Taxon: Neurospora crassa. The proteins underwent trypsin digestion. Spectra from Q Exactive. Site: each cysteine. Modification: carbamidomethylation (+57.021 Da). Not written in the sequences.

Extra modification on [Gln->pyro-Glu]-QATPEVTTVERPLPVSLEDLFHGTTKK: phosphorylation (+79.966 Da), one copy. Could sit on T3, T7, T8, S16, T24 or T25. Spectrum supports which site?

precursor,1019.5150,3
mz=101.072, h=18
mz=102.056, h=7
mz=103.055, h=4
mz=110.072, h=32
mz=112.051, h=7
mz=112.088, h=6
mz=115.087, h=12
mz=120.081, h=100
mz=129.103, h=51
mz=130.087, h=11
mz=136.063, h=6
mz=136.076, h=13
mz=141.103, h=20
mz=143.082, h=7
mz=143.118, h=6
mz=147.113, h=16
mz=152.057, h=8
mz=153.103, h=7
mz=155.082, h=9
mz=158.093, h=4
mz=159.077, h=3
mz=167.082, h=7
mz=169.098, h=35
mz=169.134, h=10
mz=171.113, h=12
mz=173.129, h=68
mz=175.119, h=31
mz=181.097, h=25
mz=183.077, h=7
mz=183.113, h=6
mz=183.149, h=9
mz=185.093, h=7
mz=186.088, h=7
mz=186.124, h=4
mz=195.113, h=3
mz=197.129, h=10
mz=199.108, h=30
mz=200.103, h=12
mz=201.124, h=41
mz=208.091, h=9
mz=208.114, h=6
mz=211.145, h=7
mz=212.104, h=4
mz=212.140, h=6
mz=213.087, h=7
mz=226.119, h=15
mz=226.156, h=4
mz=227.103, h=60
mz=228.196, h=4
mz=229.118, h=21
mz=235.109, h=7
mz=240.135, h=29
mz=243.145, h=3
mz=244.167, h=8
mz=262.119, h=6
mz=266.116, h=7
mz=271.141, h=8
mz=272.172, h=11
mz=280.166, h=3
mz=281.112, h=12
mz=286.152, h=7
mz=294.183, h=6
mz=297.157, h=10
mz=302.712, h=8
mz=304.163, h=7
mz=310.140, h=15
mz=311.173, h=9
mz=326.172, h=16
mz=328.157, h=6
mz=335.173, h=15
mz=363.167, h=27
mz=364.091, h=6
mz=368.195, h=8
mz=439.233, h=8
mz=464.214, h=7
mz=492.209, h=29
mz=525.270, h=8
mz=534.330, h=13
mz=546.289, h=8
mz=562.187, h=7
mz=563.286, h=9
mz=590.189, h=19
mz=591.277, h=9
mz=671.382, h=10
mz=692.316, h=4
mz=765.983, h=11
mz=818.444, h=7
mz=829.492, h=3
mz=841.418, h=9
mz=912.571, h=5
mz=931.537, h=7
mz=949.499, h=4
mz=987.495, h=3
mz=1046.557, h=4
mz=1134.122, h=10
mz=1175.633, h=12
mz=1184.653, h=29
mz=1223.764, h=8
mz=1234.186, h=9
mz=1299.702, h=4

The modification is located at T3, i.e. [Gln->pyro-Glu]-QAT[Phospho]PEVTTVERPLPVSLEDLFHGTTKK. The ion evidence from b5 at 590.189, y21^2 at 1184.653 and y22^2 at 1234.186 matches a modified T3 and not a modification on T7. Compatible with b5 at 590.189, y20^2 at 1134.122 and y21^2 at 1184.653: T3. Not compatible: T8. The fragment evidence, b5 at 590.189, y20^2 at 1134.122 and y21^2 at 1184.653, agrees with T3 but not with S16.

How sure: confident
Peaks accounted for: 147.113 y1 +K; 534.330 y5; 671.382 y6 +H; 818.444 y7 +F; 931.537 y8 +L; 1046.557 y9 +D; 1134.122 y20^2; 1184.653 y21^2 +T; 1234.186 y22^2 +V; 183.077 b2 +[Gln->pyro-Glu]-QA; 364.091 b3 +T[Phospho]; 590.189 b5 +PE; 841.418 b15^2; 129.103 y1-H2O; 130.087 y1-NH3; 1175.633 y21-H2O^2; 266.116 b3-H3PO4; 363.167 b4-H3PO4; 492.209 b5-H3PO4; 591.277 b6-H3PO4; 692.316 b7-H3PO4; 155.082 a2; 326.172 internal PEV; 101.072 imm(Q); 102.056 imm(E); 110.072 imm(H); 112.088 imm(R-NH3); 120.081 imm(F)